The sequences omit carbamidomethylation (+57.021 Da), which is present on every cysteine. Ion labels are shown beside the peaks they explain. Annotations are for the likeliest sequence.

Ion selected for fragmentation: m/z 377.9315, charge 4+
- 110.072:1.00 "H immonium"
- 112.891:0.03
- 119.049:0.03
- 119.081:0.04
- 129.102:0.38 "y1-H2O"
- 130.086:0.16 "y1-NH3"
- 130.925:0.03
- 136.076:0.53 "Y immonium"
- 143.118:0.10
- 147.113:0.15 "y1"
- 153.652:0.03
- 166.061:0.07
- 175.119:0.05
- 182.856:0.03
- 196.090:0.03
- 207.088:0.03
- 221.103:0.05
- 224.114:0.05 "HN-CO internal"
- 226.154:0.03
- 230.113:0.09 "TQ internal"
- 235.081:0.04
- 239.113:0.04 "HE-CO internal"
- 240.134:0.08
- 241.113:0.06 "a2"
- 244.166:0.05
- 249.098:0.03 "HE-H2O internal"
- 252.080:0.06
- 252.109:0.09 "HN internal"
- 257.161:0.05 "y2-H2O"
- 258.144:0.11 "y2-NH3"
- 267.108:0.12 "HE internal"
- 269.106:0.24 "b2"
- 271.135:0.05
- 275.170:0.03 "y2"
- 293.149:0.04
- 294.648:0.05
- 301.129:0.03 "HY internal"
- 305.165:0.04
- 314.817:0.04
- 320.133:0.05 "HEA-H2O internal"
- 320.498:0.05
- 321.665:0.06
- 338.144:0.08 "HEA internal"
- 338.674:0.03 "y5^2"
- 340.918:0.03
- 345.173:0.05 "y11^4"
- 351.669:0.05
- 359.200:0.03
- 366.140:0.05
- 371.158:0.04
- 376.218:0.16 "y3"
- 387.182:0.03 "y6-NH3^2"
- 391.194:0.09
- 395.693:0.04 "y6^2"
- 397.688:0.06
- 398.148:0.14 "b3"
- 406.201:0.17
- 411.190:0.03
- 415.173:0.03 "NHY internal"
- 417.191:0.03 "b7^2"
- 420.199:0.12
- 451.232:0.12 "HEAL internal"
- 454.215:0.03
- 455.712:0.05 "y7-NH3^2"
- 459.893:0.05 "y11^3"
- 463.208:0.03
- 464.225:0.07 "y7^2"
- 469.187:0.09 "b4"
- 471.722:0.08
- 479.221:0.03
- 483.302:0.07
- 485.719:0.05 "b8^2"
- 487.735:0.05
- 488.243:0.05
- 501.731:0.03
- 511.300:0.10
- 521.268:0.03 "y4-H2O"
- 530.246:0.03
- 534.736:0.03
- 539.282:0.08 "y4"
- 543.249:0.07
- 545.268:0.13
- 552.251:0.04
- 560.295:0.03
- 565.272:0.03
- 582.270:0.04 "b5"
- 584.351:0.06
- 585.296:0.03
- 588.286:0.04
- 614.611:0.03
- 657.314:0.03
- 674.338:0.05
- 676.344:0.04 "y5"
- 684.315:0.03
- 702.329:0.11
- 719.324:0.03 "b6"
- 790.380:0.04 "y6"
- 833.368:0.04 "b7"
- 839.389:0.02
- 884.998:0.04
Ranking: {"MHEALHNHYTQK": 0.99}
Elemental formula: C65H97N21O19S
Theoretical neutral mass: 1507.6990 Da
Error: -1.4 ppm
Backbone bonds with an ion: 11 of 11
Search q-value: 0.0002

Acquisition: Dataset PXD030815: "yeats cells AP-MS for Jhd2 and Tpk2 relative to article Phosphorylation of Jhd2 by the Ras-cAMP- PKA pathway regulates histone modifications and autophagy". The biological material was derived from Saccharomyces cerevisiae. Sample details: material: affinity-purified protein complexes from cell lysate; medium: YPD rich medium; time: grown to OD600 1.0; extract: anti-FLAG or IgG bead affinity purification, on-bead trypsin digest. Cleavage enzyme: trypsin. Run on Q Exactive HF, fragmented with HCD.